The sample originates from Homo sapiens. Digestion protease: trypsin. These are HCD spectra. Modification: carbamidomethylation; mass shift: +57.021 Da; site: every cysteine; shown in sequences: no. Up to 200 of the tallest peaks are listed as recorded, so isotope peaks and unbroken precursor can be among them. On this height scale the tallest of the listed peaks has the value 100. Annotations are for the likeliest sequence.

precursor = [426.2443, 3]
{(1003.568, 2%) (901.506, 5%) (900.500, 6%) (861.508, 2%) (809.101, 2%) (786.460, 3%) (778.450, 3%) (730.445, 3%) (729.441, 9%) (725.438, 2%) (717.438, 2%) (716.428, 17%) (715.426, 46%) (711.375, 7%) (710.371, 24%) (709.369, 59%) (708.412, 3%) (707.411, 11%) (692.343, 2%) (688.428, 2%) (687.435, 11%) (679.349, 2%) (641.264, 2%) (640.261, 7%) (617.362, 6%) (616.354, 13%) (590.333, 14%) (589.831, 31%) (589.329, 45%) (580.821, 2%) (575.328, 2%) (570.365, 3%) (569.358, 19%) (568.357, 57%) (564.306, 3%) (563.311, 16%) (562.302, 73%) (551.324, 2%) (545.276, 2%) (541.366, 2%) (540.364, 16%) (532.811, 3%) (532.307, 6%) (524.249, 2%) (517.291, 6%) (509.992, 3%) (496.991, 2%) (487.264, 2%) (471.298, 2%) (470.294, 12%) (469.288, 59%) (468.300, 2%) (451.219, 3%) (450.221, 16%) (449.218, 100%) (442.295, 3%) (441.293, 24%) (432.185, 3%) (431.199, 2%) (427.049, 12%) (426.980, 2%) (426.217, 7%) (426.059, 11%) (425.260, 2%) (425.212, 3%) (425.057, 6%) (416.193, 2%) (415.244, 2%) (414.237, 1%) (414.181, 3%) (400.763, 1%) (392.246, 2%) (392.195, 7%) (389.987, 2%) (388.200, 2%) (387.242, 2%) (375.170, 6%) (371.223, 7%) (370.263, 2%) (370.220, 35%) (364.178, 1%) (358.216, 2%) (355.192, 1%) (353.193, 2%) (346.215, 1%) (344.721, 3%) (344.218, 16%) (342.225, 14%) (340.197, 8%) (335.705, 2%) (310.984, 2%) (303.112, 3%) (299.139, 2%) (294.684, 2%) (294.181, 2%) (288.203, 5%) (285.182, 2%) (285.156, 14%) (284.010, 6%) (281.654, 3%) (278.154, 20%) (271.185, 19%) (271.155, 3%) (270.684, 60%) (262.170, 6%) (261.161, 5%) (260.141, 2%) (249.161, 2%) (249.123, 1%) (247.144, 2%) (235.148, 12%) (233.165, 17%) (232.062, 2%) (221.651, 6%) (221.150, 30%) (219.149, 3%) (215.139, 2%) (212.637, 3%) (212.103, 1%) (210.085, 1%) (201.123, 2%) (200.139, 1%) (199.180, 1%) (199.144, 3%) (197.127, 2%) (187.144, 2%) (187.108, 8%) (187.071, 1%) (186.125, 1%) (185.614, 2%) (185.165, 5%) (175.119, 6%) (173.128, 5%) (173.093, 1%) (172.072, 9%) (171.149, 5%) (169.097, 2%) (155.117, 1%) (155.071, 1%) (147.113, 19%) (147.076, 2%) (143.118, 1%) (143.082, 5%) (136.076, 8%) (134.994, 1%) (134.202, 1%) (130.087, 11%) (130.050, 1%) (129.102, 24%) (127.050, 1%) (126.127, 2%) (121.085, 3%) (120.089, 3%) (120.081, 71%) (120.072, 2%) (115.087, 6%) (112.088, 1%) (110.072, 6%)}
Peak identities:
y1: 147.113
y2: 278.154
y3: 392.195
y4: 449.218
y5: 562.302
y5++: 281.654
y6: 709.369
y6++: 355.192
y9++: 532.307
y10++: 589.329
b3: 370.220
b3++: 185.614
b4: 469.288
b4++: 235.148
b5: 568.357
b6: 715.426
b6++: 358.216
y1-H2O: 129.102
y1-NH3: 130.087
y2-H2O: 260.141
y3-NH3: 375.170
y5-NH3: 545.276
y6-NH3: 692.343
y10-NH3++: 580.821
b3-NH3: 353.193
a2: 186.125
a3: 342.225
a4: 441.293
a5: 540.364
a6: 687.435
int(VV-CO): 171.149
int(GN): 172.072
int(VV): 199.144
int(VF-CO): 219.149
int(FL-CO): 233.165
int(VF): 247.144
int(FL): 261.161
int(LGN): 285.156
int(GNM): 303.112
int(VVF): 346.215
int(LGNM): 416.193
R-NH3 immonium: 112.088
F immonium: 120.081
F immonium isotope: 121.085
b3 isotope: 371.223
a4 isotope: 442.295
y4 isotope: 450.221
b4 isotope: 470.294
b4 2nd isotope: 471.298
y9++ isotope: 532.811
a5 isotope: 541.366
b5 isotope: 569.358
b5 2nd isotope: 570.365
y10++ isotope: 589.831
y10++ 2nd isotope: 590.333
y6 isotope: 710.371
y6 2nd isotope: 711.375
b6 isotope: 716.428
b6 2nd isotope: 717.438
Candidate: VNRVVFLGNMK (99%)
Formula: C57H97N17O14S
Backbone bonds with an ion: 10 of 10
Protein: Coronin-2B (CORO2B, Q9UQ03)
Location: 225-235
Observed mass: 1275.711 Da
Order not shown by the fragments: none